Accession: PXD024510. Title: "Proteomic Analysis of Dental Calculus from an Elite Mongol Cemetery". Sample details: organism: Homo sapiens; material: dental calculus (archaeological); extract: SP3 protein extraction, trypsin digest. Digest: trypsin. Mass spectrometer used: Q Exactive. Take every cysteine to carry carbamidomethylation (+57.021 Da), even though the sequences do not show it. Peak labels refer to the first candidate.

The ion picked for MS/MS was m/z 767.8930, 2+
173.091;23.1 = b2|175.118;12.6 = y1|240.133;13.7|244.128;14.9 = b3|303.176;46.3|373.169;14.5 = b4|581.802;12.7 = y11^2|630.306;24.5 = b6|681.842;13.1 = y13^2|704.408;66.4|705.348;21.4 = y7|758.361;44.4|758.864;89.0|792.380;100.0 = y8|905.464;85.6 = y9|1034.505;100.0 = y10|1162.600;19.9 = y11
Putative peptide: TAAEKQ[Deamidated]ISSAEATAR (confidence 0.99)
Mods: deamidation on Q6
Elemental formula: C62H107N19O26
Precursor error: +5.2 ppm
Explained intensity: 63%
Bond coverage: 8 of 14
Neutral mass: 1533.771 Da